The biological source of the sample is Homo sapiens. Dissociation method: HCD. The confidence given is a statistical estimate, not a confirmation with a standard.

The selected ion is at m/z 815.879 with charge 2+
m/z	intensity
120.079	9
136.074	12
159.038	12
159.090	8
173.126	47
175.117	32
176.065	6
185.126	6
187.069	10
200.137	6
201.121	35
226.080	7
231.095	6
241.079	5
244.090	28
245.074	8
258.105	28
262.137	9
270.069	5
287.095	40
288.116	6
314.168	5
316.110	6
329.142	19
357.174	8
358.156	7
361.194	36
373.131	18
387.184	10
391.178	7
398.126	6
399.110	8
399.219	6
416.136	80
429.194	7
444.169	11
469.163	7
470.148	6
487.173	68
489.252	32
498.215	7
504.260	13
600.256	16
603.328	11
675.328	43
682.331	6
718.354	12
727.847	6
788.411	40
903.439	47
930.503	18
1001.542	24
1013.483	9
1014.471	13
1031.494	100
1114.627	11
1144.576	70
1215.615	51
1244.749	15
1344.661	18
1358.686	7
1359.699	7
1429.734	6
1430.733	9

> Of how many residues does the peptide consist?
It has 12 residues.

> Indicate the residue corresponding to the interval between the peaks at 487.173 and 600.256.
The two peaks differ by 113.083; this matches leucine or isoleucine (L/I), residue mass 113.084.

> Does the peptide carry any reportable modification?
Modified: yes (carbamylation on the N-terminus).

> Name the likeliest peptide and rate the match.
[Carbamyl]-DQEAIQDLWQWR
Posterior probability: 99%

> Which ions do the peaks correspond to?
159.038: b1
159.090: imm W
175.117: y1
185.126: int AI
244.090: int QD
258.105: int QE
270.069: b2-NH3
287.095: b2
314.168: int EAI
329.142: int QEA
357.174: int IQD
361.194: y2
398.126: b3-H2O
399.110: b3-NH3
416.136: b3
469.163: b4-H2O
470.148: b4-NH3
487.173: b4
489.252: y3
600.256: b5
675.328: y4
727.847: y11-H2O++
788.411: y5
903.439: y6
1013.483: y7-H2O
1014.471: y7-NH3
1031.494: y7
1144.576: y8
1215.615: y9
1344.661: y10

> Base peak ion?
Peak m/z 1031.494 -> y7: the last 7 residues (QDLWQWR), charge 1+.

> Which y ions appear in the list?
y1, y2, y3, y4, y5, y6, y7, y8, y9 and y10.

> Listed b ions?
b1, b2, b3, b4 and b5.

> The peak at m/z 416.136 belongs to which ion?
m/z 416.136 represents b3, namely the first 3 residues (DQE), charge 1+.